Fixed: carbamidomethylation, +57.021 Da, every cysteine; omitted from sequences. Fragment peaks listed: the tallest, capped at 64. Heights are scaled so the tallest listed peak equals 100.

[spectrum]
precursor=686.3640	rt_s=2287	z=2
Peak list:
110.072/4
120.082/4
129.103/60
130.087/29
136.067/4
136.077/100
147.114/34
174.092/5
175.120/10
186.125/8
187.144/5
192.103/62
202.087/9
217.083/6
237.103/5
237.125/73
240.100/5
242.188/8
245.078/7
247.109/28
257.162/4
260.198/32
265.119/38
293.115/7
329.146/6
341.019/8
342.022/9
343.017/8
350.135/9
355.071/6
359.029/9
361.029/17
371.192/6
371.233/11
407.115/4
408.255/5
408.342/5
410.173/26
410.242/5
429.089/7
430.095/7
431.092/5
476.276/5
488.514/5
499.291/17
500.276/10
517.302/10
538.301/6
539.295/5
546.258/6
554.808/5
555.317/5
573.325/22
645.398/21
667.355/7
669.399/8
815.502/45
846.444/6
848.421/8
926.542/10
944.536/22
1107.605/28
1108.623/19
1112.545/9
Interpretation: YTYQ[Deamidated]GLKQELK
Match confidence: near certain
Other possibilities: none in contention
Molecular formula: C63H98N14O20
Monoisotopic mass: 1370.7082 Da
Mass error: +3.8 ppm
Protein match: Signal transducer and activator of transcription 2 (STAT2, P52630)
Location: 437-447
Neutral mass: 1370.713 Da
Peak labels:
y1-H2O	129.103
y1-NH3	130.087
Imm-Y	136.077
y1	147.114
a2	237.125
y2-H2O	242.188
b2-H2O	247.109
internal KQ	257.162
y2	260.198
b2	265.119
internal YQ[Deamidated]	293.115
internal YQ[Deamidated]G	350.135
internal QEL	371.192
y3-H2O	371.233
y7++	408.255
b3-H2O	410.173
y4-H2O	499.291
y4-NH3	500.276
y4	517.302
y5	645.398
y7	815.502
y8-H2O	926.542
y8	944.536
y9	1107.605
b9	1112.545

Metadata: Sample from Homo sapiens. Enzyme: trypsin. Precursors were fragmented using HCD.